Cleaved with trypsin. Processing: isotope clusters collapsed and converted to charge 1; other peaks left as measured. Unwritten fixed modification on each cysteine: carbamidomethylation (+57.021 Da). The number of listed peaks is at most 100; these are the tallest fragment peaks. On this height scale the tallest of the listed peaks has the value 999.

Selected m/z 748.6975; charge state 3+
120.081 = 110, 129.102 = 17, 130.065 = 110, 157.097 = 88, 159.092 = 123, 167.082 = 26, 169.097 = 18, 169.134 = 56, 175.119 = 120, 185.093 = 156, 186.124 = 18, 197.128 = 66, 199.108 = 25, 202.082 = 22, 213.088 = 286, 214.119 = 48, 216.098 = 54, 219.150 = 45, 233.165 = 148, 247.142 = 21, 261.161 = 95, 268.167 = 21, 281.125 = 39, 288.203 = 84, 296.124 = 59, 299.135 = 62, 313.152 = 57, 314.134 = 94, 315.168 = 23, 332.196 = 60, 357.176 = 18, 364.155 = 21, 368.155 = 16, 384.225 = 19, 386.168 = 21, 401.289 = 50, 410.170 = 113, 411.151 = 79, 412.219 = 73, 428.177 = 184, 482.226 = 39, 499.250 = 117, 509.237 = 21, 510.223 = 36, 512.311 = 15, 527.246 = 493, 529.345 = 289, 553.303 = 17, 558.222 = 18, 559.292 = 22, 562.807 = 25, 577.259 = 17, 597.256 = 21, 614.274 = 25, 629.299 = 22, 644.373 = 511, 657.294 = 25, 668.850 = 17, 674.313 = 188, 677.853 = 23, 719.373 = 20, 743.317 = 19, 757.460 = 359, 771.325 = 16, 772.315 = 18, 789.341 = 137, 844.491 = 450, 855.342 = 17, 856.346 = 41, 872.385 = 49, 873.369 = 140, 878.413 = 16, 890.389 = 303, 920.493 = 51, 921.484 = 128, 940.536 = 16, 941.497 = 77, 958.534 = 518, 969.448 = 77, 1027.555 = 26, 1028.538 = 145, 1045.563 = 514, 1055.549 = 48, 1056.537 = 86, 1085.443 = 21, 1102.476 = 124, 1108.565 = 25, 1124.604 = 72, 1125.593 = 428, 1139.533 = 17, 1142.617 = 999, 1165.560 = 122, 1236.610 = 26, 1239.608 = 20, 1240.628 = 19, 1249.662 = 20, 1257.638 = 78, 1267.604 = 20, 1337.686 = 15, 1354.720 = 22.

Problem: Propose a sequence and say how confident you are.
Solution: DPTNVFDTPDPSNSLDQILR (prob. 99%)

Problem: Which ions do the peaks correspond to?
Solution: 120.08 is F immonium; 175.12 is y1; 185.09 is a2; 186.12 is NV-CO internal; 199.11 is PT internal; 202.08 is SN internal; 213.09 is b2; 214.12 is NV internal; 216.10 is TN internal; 219.15 is VF-CO internal; 247.14 is VF internal; 281.13 is PSN-H2O internal; 288.20 is y2; 296.12 is b3-H2O; 299.14 is PSN internal; 313.15 is PTN internal; 314.13 is b3; 315.17 is TNV internal; 357.18 is LDQ internal; 386.17 is PSNS internal; 401.29 is y3; 410.17 is b4-H2O; 411.15 is b4-NH3; 412.22 is PTNV internal; 428.18 is b4; 499.25 is a5; 509.24 is b5-H2O; 510.22 is b5-NH3; 527.25 is b5; 529.35 is y4; 559.29 is PTNVF internal; 562.81 is y10-H2O++; 614.27 is PSNSLD internal; 644.37 is y5; 657.29 is b6-NH3; 668.85 is y12-H2O++; 674.31 is b6; 677.85 is y12++; 719.37 is y13-H2O++; 757.46 is y6; 771.33 is b7-H2O; 772.32 is b7-NH3; 789.34 is b7; 844.49 is y7; 872.39 is b8-H2O; 873.37 is b8-NH3; 890.39 is b8; 941.50 is y8-NH3; 958.53 is y8; 1027.56 is y9-H2O; 1028.54 is y9-NH3; 1045.56 is y9; 1085.44 is b10-NH3; 1102.48 is b10; 1124.60 is y10-H2O; 1125.59 is y10-NH3; 1142.62 is y10; 1240.63 is y11-NH3; 1257.64 is y11; 1337.69 is y12-NH3